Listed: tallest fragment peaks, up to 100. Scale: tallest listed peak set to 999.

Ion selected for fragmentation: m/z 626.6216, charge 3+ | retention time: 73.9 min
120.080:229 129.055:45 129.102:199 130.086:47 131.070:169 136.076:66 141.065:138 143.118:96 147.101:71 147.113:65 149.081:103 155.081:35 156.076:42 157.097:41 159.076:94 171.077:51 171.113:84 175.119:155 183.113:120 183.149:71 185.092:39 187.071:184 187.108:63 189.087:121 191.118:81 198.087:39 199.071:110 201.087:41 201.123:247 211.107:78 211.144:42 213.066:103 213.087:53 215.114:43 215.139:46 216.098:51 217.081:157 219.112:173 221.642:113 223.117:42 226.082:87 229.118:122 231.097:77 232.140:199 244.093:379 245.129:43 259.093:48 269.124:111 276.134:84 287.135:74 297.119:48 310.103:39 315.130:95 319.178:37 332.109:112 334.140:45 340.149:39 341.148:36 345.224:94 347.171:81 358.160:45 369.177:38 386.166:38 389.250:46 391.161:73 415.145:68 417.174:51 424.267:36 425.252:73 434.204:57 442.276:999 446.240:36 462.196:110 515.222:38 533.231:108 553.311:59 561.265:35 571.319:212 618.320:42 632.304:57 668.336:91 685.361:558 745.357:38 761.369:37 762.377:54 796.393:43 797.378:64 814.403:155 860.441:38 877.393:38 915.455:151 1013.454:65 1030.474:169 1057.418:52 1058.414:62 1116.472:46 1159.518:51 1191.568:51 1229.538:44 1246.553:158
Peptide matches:
1. ADGAFAVSEDTENEPLGR (prob. 99%)
Modifications: none
Elemental formula: C78H120N22O32
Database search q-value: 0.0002
Species: Marchantia polymorpha
Residues the ladder does not order: A1-D2
Ion assignments: y4 442.28; y6 685.36; b3 244.09; imm. F 120.08; y5 571.32; y2 232.14; b2 187.07; internal AF 219.11; y9 1030.47; y11 1246.55; internal SE 217.08; y1 175.12; y7 814.40; y8 915.46; internal SE-CO 189.09; y4++ 221.64; internal SED 332.11; b5 462.20; internal SE-H2O 199.07; b6 533.23; internal AV-CO 143.12; b4 315.13; y3 345.22; a2 159.08; y6-NH3 668.34; b3-H2O 226.08; internal AV 171.11; internal GAF 276.13; internal AF-CO 191.12; internal GAFA 347.17; internal TE 231.10; a4 287.14; y4-NH3 425.25; internal DGAF 391.16; internal PL-CO 183.15; y9-NH3 1013.45; y7-NH3 797.38; internal VS 187.11; y5-H2O 553.31; a5 434.20; b7 632.30; internal TE-H2O 213.09; y10 1159.52; a3 216.10; b4-H2O 297.12; y2-NH3 215.11; y7-H2O 796.39; internal PL 211.14; b6-H2O 515.22; y4-H2O 424.27; internal NEP 341.15

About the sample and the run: Sample origin: Marchantia polymorpha. For digestion, trypsin was used. Acquisition details: instrument Orbitrap Exploris 480, fragmentation HCD.